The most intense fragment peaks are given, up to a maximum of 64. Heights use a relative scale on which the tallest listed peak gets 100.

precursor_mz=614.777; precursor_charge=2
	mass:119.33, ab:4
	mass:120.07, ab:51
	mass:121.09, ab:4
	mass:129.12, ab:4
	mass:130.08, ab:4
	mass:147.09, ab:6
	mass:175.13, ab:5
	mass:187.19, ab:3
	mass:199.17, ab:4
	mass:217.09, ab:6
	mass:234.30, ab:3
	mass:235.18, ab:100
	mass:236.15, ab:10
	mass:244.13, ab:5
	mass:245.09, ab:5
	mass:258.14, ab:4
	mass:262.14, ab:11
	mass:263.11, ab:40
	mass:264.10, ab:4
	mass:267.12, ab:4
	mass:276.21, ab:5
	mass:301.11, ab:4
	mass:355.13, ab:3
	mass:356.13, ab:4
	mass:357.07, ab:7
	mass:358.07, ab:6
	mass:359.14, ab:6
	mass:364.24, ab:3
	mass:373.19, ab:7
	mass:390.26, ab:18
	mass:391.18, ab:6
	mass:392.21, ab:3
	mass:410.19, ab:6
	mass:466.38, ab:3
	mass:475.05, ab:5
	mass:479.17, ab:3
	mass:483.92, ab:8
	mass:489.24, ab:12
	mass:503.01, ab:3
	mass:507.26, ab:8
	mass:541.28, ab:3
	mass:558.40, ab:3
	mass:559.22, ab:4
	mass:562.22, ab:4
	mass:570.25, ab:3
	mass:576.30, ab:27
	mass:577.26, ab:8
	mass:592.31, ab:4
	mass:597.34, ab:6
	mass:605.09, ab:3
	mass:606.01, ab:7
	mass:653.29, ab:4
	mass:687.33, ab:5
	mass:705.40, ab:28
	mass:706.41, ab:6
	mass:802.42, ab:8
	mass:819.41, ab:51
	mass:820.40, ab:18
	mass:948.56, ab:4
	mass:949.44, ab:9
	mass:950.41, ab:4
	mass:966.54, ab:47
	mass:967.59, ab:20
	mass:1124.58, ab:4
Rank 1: DFFNESVNEK
Confidence: near certain
Elemental formula: C54H77N13O20; From protein: Transcriptional regulator, XRE family (Ccel_0888, B8I8M7); Taxon: Ruminiclostridium cellulolyticum; Precursor neutral mass: 1227.539 Da; Stretches of unproven order: D1-F2
Fragment ions:
120.07 → Imm-F
129.12 → y1-H2O
147.09 → y1
235.18 → a2
258.14 → y2-H2O
263.11 → b2
276.21 → y2
373.19 → y3-NH3
390.26 → y3
391.18 → y3 isotope
410.19 → b3
489.24 → y4
507.26 → b4-NH3
558.40 → y5-H2O
559.22 → y5-NH3
576.30 → y5
577.26 → y5 isotope
653.29 → b5
687.33 → y6-H2O
705.40 → y6
706.41 → y6 isotope
802.42 → y7-NH3
819.41 → y7
820.40 → y7 isotope
949.44 → y8-NH3
950.41 → y8-NH3 isotope
966.54 → y8
967.59 → y8 isotope

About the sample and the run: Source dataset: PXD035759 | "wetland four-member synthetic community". Recorded for this sample: organism: Ruminiclostridium cellulolyticum + Desulfovibrio vulgaris + Methanospirillum hungatei + Methanosaeta concilii; strain: H10 + Hildenborough + JF-1 + GP6; material: cells (quad-culture cell pellet); medium: modified VM medium with 10 g/L cellulose. Cleavage enzyme: trypsin. Measured on LTQ Orbitrap Elite (HCD). Fragment masses are of low resolution, good to about 0.5 m/z.